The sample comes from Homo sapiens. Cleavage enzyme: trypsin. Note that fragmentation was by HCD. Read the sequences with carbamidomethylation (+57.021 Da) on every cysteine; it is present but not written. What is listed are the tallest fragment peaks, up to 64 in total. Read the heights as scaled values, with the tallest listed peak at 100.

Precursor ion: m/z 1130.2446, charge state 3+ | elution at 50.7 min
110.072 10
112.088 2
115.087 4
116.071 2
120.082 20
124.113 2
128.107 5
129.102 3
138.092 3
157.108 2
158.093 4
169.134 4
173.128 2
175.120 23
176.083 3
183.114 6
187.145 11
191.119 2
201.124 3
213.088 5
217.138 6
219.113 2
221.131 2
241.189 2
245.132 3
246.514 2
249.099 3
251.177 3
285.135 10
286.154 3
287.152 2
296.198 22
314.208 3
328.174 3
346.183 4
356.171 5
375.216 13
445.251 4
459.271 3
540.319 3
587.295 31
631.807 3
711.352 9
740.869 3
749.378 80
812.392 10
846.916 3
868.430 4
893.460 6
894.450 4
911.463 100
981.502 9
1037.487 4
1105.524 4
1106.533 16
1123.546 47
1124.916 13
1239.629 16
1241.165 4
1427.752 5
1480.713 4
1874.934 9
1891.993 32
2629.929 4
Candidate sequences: {"VTLMLLDQNNREHVIDAFRPDVTSSSFQR": "high"}
Mods: none | Bond coverage: 10 of 28 | Protein match: TNF receptor-associated factor 2 (TRAF2, Q12933) | Residues whose order the peaks leave open: V1-T2, L5-E12, H13-D16, A17-R19, P20-D21, S24-Q28
Annotated peaks: y1 at 175.120 | y6 at 711.352 | y6++ at 356.171 | y7 at 812.392 | y8 at 911.463 | y10 at 1123.546 | y13++ at 749.378 | y17++ at 981.502 | b2 at 201.124 | b3 at 314.208 | b4 at 445.251 | b12 at 1427.752 | b16 at 1891.993 | b21++ at 1239.629 | y1-H2O at 157.108 | y1-NH3 at 158.093 | y2-NH3 at 286.154 | y8-H2O at 893.460 | y8-NH3 at 894.450 | y10-H2O at 1105.524 | y10-NH3 at 1106.533 | y11-NH3++ at 631.807 | y13-NH3 at 1480.713 | y13-NH3++ at 740.869 | b2-H2O at 183.114 | b3-H2O at 296.198 | b5-H2O at 540.319 | b16-NH3 at 1874.934 | a2 at 173.128 | internal AF-CO at 191.119 | internal PD at 213.088 | internal LM-CO at 217.138 | internal AF at 219.113 | internal LM at 245.132 | internal TLM at 346.183 | internal AFR at 375.216 | imm(H) at 110.072 | imm(R-NH3) at 112.088 | imm(F) at 120.082